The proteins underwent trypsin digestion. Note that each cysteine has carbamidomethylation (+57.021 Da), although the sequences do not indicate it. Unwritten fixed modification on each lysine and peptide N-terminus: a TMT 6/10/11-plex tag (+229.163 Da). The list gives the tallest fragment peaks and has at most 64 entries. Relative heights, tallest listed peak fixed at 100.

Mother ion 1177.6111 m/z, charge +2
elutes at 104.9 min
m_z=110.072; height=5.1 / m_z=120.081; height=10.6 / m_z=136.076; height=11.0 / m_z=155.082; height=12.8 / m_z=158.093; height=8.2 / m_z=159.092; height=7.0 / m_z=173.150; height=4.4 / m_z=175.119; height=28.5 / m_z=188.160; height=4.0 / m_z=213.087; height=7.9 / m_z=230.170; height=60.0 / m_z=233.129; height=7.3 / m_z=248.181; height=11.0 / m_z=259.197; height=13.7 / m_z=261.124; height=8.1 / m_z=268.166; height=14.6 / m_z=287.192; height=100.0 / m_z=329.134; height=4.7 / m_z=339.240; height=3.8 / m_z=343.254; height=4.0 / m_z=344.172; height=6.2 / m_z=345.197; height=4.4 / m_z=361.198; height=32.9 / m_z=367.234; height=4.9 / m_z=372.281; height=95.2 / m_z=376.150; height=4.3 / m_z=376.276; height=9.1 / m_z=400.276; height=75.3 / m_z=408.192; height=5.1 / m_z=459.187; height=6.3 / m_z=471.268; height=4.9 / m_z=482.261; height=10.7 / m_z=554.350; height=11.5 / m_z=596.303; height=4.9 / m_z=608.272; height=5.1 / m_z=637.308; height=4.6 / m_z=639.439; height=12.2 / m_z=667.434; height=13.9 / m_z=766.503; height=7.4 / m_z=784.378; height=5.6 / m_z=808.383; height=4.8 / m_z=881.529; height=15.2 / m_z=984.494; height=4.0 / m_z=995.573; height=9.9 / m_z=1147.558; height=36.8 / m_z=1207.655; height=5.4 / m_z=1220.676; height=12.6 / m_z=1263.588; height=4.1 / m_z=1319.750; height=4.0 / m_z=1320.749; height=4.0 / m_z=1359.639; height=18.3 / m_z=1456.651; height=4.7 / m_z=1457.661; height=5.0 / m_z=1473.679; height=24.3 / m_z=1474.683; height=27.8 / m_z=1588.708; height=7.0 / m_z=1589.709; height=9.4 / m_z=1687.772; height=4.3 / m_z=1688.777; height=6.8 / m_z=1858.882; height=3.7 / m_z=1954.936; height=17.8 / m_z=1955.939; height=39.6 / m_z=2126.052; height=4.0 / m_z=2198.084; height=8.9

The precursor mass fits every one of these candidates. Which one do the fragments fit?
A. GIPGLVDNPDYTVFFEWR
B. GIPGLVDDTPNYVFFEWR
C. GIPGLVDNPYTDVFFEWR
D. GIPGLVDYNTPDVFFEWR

(A)
Totals of matched b and y ions: 19 for A, 14 for B, 16 for C and 14 for D.

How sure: 99%
Marked peaks: 287.192 (b1); 372.281 (a2); 400.276 (b2); 230.170 (whole tag); 1955.939 (y16 13C); 1147.558 (y8); 361.198 (y2); 175.119 (y1); 1474.683 (y11 13C); 1473.679 (y11); 1359.639 (y10); 1954.936 (y16); 881.529 (b7); 268.166 (int. IPG); 667.434 (b5); 259.197 (a1); 155.082 (int. PG); 639.439 (a5); 554.350 (b4); 136.076 (imm(Y)); 482.261 (int. PGLVD); 120.081 (imm(F)); 995.573 (b8); 1589.709 (y12 13C); 158.093 (y1-17); 213.087 (int. PD); 766.503 (b6); 159.092 (imm(W)); 1588.708 (y12); 1688.777 (y13 13C); 344.172 (y2-17); 784.378 (y5); 1207.655 (b10); 1457.661 (y11-17 13C); 596.303 (int. PGLVDN); 367.234 (int. PGLV); 1456.651 (y11-17); 637.308 (y4); 1687.772 (y13); 376.150 (int. PDY); 984.494 (y7)